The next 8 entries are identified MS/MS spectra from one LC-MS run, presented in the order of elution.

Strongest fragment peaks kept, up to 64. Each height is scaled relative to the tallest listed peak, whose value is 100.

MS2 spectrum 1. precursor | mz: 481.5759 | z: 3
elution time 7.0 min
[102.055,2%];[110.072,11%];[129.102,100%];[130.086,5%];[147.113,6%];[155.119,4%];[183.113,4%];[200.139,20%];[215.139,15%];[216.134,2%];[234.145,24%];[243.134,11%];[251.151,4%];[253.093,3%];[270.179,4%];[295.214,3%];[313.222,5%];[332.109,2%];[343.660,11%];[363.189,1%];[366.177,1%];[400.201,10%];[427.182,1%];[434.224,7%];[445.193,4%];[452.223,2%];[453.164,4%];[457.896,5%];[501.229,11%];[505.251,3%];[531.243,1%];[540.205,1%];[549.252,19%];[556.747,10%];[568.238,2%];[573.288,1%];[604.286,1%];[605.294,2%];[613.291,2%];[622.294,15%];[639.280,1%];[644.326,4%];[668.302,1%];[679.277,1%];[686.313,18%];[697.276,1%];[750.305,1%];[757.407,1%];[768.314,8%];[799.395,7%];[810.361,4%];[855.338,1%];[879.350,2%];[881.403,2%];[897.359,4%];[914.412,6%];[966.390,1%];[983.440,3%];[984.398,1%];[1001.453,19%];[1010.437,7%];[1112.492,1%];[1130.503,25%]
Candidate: AKIESDLHDAESK
ID confidence: 99%
Not ruled out: none
Mods: none
Elemental formula: C60H99N17O24
Theoretical neutral mass: 1441.7049 Da
Intensity explained: 87%
Precursor neutral mass: 1441.706 Da
Residues the ladder does not order: S5-D6
Identified fragments: 147.113 -> y1, 234.145 -> y2, 363.189 -> y3, 434.224 -> y4, 549.252 -> y5, 686.313 -> y6, 343.660 -> y6^2+, 799.395 -> y7, 400.201 -> y7^2+, 1001.453 -> y9, 501.229 -> y9^2+, 1130.503 -> y10, 622.294 -> y11^2+, 457.896 -> y12^3+, 200.139 -> b2, 313.222 -> b3, 644.326 -> b6, 757.407 -> b7, 505.251 -> b9^2+, 605.294 -> b11^2+, 129.102 -> y1-H2O, 130.086 -> y1-NH3, 216.134 -> y2-H2O, 531.243 -> y5-H2O, 668.302 -> y6-H2O, 983.440 -> y9-H2O, 1112.492 -> y10-H2O, 556.747 -> y10-H2O^2+, 613.291 -> y11-H2O^2+, 183.113 -> b2-NH3, 295.214 -> b3-H2O, 215.139 -> IE-CO internal, 243.134 -> IE internal, 251.151 -> LH internal, 253.093 -> HD internal, 332.109 -> ESD internal, 366.177 -> DLH internal, 445.193 -> IESD internal, 102.055 -> immonium E, 110.072 -> immonium H

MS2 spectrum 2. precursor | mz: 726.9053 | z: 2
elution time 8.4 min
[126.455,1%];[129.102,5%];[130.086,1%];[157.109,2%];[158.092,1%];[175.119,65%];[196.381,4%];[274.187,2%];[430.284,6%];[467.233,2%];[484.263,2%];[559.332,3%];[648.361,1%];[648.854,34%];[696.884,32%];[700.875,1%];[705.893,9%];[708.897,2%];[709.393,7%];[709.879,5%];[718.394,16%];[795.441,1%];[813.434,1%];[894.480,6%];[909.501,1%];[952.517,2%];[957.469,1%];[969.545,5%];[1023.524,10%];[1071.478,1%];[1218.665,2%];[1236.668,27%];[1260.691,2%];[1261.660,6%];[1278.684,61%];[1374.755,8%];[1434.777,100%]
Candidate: QQARPALEEVRR
ID confidence: 90%
Not ruled out: none
Mods: none
Elemental formula: C60H105N23O19
Theoretical neutral mass: 1451.7957 Da
Intensity explained: 43%
Precursor neutral mass: 1451.796 Da
Residues the ladder does not order: Q1-R4, P5-E8, V10-R11
Identified fragments: 175.119 -> y1, 430.284 -> y3, 559.332 -> y4, 969.545 -> y8, 484.263 -> b4, 894.480 -> b8, 1023.524 -> b9, 1278.684 -> b11, 157.109 -> y1-H2O, 158.092 -> y1-NH3, 952.517 -> y8-NH3, 467.233 -> b4-NH3, 1260.691 -> b11-H2O, 1261.660 -> b11-NH3, 718.394 -> prec-NH3^2+

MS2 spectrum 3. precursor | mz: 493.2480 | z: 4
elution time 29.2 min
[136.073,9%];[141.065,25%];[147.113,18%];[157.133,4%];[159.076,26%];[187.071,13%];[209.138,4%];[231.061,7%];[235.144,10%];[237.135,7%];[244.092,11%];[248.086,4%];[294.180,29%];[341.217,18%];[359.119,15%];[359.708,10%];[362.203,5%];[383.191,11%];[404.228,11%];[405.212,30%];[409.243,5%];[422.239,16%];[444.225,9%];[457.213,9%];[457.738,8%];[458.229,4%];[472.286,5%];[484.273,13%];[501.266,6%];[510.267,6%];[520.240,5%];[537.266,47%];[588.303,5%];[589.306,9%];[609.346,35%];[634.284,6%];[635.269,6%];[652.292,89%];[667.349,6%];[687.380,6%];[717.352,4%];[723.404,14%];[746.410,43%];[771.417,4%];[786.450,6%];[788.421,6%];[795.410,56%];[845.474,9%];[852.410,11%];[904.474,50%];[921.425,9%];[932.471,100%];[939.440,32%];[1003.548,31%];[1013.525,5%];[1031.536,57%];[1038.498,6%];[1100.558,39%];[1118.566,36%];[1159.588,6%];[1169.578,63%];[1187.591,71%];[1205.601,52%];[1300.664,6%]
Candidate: GENRPLQHVSSLDDQFK
ID confidence: 99%
Not ruled out: none
Mods: none
Elemental formula: C84H132N26O29
Theoretical neutral mass: 1968.9654 Da
Intensity explained: 71%
Precursor neutral mass: 1968.963 Da
Residues the ladder does not order: G1-E2, N3-R4, P5-L6
Identified fragments: 147.113 -> y1, 294.180 -> y2, 422.239 -> y3, 537.266 -> y4, 652.292 -> y5, 383.191 -> y6^2+, 852.410 -> y7, 939.440 -> y8, 1038.498 -> y9, 187.071 -> b2, 457.213 -> b4, 667.349 -> b6, 795.410 -> b7, 932.471 -> b8, 1031.536 -> b9, 1118.566 -> b10, 1205.601 -> b11, 717.352 -> b13^2+, 404.228 -> y3-H2O, 405.212 -> y3-NH3, 520.240 -> y4-NH3, 634.284 -> y5-H2O, 635.269 -> y5-NH3, 921.425 -> y8-H2O, 458.229 -> b8-NH3^2+, 1013.525 -> b9-H2O, 1100.558 -> b10-H2O, 1187.591 -> b11-H2O, 1300.664 -> b12-H2O, 159.076 -> a2, 904.474 -> a8, 209.138 -> HV-CO internal, 231.061 -> DD internal, 237.135 -> HV internal, 244.092 -> EN internal, 359.119 -> DDQ internal

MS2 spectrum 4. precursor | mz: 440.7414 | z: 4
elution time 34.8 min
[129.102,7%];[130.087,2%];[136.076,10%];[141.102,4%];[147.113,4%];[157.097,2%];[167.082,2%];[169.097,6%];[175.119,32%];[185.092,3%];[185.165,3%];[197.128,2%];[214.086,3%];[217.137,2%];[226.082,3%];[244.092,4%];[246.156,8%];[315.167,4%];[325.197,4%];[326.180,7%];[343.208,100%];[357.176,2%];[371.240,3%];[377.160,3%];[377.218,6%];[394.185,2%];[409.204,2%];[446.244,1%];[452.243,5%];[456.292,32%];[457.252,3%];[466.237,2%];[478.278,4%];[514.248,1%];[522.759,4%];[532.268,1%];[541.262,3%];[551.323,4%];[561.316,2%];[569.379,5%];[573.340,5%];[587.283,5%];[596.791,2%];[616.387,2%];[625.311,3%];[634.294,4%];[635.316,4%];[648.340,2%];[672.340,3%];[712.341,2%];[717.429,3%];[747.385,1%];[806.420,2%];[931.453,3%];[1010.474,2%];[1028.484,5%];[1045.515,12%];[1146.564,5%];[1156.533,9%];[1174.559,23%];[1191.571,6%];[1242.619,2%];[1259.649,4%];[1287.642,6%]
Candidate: QQHKEPSINELLPAR
ID confidence: 90%
Not ruled out: none
Mods: none
Elemental formula: C76H126N24O24
Theoretical neutral mass: 1758.9377 Da
Intensity explained: 71%
Precursor neutral mass: 1758.936 Da
Residues the ladder does not order: Q1-H3, K4-E10
Identified fragments: 175.119 -> y1, 246.156 -> y2, 343.208 -> y3, 456.292 -> y4, 569.379 -> y5, 394.185 -> b3, 1191.571 -> b10, 325.197 -> y3-H2O, 326.180 -> y3-NH3, 377.160 -> b3-NH3, 634.294 -> b5-NH3, 409.204 -> b7-H2O^2+, 931.453 -> b8-NH3, 466.237 -> b8-NH3^2+, 1045.515 -> b9-NH3, 522.759 -> b9-H2O^2+, 1174.559 -> b10-NH3, 587.283 -> b10-H2O^2+, 1287.642 -> b11-NH3, 141.102 -> PA-CO internal, 157.097 -> PS-CO internal, 167.082 -> PS-H2O internal, 169.097 -> PA internal, 185.092 -> PS internal, 226.082 -> NE-H2O internal, 244.092 -> NE internal, 315.167 -> SIN internal, 357.176 -> INE internal, 541.262 -> PSINE internal

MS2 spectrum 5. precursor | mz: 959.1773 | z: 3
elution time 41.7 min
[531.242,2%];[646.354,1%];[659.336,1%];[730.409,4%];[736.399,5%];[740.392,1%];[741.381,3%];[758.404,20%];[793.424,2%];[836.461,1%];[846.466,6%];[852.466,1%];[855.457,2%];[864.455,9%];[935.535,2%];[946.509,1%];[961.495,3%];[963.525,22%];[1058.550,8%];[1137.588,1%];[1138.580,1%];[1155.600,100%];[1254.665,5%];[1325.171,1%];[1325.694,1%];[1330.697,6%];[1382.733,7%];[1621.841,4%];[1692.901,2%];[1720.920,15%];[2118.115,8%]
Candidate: KVTSENVPPKQEGVGAVPPDSLAAESIR
ID confidence: 90%
Not ruled out: none
Mods: none
Elemental formula: C124H207N35O43
Theoretical neutral mass: 2874.5087 Da
Intensity explained: 77%
Precursor neutral mass: 2874.510 Da
Residues the ladder does not order: K1-N6, P9-V14, S21-L22, A23-R28
Identified fragments: 646.354 -> y6, 846.466 -> y8, 961.495 -> y9, 1058.550 -> y10, 1155.600 -> y11, 1254.665 -> y12, 1325.694 -> y13, 1382.733 -> y14, 2118.115 -> y21, 659.336 -> b6, 758.404 -> b7, 855.457 -> b8, 1621.841 -> b16, 1720.920 -> b17, 1137.588 -> y11-H2O, 1138.580 -> y11-NH3, 740.392 -> b7-H2O, 741.381 -> b7-NH3, 730.409 -> a7

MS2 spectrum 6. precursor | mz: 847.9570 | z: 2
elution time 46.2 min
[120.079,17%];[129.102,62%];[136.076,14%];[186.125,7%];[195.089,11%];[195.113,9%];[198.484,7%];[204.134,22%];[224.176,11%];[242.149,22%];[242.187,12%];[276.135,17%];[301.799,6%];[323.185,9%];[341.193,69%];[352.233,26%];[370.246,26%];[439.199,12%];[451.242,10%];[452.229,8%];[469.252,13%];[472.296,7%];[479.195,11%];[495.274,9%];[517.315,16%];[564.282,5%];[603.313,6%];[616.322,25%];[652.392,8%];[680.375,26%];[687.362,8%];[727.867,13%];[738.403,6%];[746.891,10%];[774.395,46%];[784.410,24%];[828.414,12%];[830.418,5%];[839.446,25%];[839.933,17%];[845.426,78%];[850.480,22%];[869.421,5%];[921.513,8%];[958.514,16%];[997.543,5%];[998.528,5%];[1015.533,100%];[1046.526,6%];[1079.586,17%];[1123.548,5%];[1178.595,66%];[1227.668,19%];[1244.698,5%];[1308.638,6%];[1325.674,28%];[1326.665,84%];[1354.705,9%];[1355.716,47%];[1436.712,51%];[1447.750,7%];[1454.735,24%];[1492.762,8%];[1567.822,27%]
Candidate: KLQFYGIASAFQHGK
ID confidence: 99%
Not ruled out: none
Mods: none
Elemental formula: C80H119N21O20
Theoretical neutral mass: 1693.8940 Da
Intensity explained: 70%
Precursor neutral mass: 1693.899 Da
Residues the ladder does not order: K1-L2, G14-K15
Identified fragments: 204.134 -> y2, 341.193 -> y3, 469.252 -> y4, 616.322 -> y5, 687.362 -> y6, 774.395 -> y7, 845.426 -> y8, 958.514 -> y9, 1015.533 -> y10, 1178.595 -> y11, 1325.674 -> y12, 242.187 -> b2, 370.246 -> b3, 517.315 -> b4, 680.375 -> b5, 850.480 -> b7, 921.513 -> b8, 1079.586 -> b10, 1354.705 -> b12, 129.102 -> y1-H2O, 186.125 -> y2-H2O, 323.185 -> y3-H2O, 451.242 -> y4-H2O, 452.229 -> y4-NH3, 828.414 -> y8-NH3, 1308.638 -> y12-NH3, 1436.712 -> y13-NH3, 224.176 -> b2-H2O, 352.233 -> b3-H2O, 839.446 -> prec-NH3^2+, 195.089 -> HG internal, 242.149 -> LQ internal, 276.135 -> QF internal, 439.199 -> QFY internal, 120.079 -> immonium F, 136.076 -> immonium Y

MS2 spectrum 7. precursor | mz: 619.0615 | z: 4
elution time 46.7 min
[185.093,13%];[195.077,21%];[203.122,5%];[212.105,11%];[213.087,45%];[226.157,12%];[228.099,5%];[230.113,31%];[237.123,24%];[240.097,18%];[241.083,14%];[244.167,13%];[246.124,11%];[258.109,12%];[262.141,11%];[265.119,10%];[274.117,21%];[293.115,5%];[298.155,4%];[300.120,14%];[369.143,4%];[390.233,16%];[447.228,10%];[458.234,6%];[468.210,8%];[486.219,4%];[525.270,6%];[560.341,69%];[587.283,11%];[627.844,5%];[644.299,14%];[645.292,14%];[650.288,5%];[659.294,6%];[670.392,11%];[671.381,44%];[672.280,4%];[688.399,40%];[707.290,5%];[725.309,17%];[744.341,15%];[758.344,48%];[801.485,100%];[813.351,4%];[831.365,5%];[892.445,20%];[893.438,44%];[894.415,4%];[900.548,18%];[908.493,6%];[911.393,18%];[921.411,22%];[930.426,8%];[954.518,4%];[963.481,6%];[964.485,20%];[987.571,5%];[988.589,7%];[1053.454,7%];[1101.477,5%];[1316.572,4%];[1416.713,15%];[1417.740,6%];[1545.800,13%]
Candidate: QEPDSSVWKADDQSVIQGLKDK
ID confidence: 90%
Not ruled out: none
Mods: none
Elemental formula: C106H169N29O39
Theoretical neutral mass: 2472.2132 Da
Intensity explained: 52%
Precursor neutral mass: 2472.217 Da
Residues the ladder does not order: Q1-E2, P3-K9, A10-Q13, G18-L19, D21-K22
Identified fragments: 262.141 -> y2, 390.233 -> y3, 560.341 -> y5, 688.399 -> y6, 801.485 -> y7, 900.548 -> y8, 987.571 -> y9, 1416.713 -> y13, 258.109 -> b2, 670.392 -> y6-H2O, 671.381 -> y6-NH3, 240.097 -> b2-H2O, 241.083 -> b2-NH3, 725.309 -> b7-H2O, 911.393 -> b8-H2O, 230.113 -> a2, 185.093 -> PD-CO internal, 213.087 -> PD internal, 300.120 -> PDS internal, 486.219 -> PDSSV internal

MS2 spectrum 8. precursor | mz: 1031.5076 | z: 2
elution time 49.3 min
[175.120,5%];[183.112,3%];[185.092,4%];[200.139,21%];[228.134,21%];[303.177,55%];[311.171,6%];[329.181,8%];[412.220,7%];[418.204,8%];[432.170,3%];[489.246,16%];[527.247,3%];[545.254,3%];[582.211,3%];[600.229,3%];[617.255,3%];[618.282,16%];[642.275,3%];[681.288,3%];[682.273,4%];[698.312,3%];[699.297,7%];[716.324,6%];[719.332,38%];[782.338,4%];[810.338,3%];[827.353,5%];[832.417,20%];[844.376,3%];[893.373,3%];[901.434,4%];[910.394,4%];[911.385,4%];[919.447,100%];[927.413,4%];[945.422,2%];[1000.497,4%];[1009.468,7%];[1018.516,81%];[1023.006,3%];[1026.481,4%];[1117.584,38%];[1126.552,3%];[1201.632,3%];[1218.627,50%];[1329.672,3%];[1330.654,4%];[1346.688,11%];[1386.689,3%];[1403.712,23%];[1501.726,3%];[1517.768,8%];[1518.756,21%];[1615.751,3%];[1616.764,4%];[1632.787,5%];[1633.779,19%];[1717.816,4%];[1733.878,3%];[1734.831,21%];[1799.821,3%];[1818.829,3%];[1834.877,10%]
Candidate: NLTTDNGQTVVSLTEADQR
ID confidence: 99%
Not ruled out: none
Mods: none
Elemental formula: C83H140N26O35
Theoretical neutral mass: 2060.9974 Da
Intensity explained: 81%
Precursor neutral mass: 2061.001 Da
Residues the ladder does not order: N1-L2
Identified fragments: 175.120 -> y1, 303.177 -> y2, 418.204 -> y3, 489.246 -> y4, 618.282 -> y5, 719.332 -> y6, 832.417 -> y7, 919.447 -> y8, 1018.516 -> y9, 1117.584 -> y10, 1218.627 -> y11, 1346.688 -> y12, 1403.712 -> y13, 1632.787 -> y15, 1834.877 -> y17, 228.134 -> b2, 329.181 -> b3, 545.254 -> b5, 716.324 -> b7, 844.376 -> b8, 945.422 -> b9, 901.434 -> y8-H2O, 1000.497 -> y9-H2O, 1329.672 -> y12-NH3, 1386.689 -> y13-NH3, 1615.751 -> y15-NH3, 311.171 -> b3-H2O, 412.220 -> b4-H2O, 527.247 -> b5-H2O, 642.275 -> b6-NH3, 698.312 -> b7-H2O, 699.297 -> b7-NH3, 827.353 -> b8-NH3, 927.413 -> b9-H2O, 1026.481 -> b10-H2O, 200.139 -> a2, 432.170 -> TTDN internal, 1616.764 -> y15-NH3 M+1

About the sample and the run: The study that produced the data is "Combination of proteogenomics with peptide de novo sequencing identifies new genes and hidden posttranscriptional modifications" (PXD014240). Biological source: Sordaria macrospora. Cleaved with trypsin.